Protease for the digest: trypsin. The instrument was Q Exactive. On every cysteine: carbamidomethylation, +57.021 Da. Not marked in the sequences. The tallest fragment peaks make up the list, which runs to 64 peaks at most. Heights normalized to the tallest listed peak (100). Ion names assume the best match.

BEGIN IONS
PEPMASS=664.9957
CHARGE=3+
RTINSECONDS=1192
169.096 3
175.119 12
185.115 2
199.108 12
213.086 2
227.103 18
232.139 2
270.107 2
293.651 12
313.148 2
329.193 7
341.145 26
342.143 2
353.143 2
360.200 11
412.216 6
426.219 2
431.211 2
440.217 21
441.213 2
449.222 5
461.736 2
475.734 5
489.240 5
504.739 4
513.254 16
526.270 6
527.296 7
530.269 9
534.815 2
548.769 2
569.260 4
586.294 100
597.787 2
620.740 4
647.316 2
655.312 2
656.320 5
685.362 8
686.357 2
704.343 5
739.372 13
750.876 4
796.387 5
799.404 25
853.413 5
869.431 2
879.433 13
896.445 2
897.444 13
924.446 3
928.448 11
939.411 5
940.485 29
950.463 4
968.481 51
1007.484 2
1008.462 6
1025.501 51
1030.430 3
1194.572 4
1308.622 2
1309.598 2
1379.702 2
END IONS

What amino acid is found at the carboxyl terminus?
That is arginine (R).

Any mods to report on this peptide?
Negative.

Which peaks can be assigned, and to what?
175.119 = y1, 232.139 = y2, 360.200 = y3, 489.240 = y4, 586.294 = y5, 293.651 = y5 2+, 685.362 = y6, 799.404 = y7, 928.448 = y8, 1025.501 = y9, 513.254 = y9 2+, 548.769 = y10 2+, 329.193 = b3, 527.296 = b5, 739.372 = b7, 796.387 = b8, 897.444 = b9, 449.222 = b9 2+, 968.481 = b10, 1194.572 = b12, 597.787 = b12 2+, 1308.622 = b13, 704.343 = b14 2+, 569.260 = y5-NH3, 1007.484 = y9-H2O, 1008.462 = y9-NH3, 504.739 = y9-NH3 2+, 879.433 = b9-H2O, 440.217 = b9-H2O 2+, 950.463 = b10-H2O, 475.734 = b10-H2O 2+, 940.485 = a10, 169.096 = internal-AP, 199.108 = internal-PT, 213.086 = internal-PD, 227.103 = internal-PE, 270.107 = internal-PDG, 341.145 = internal-PEN

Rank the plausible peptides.
ATRPTPDGTAPENVPEQGR 0.99

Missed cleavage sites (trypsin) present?
Zero missed sites.

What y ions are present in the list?
y1, y2, y3, y4, y5, y6, y7, y8, y9 and y10.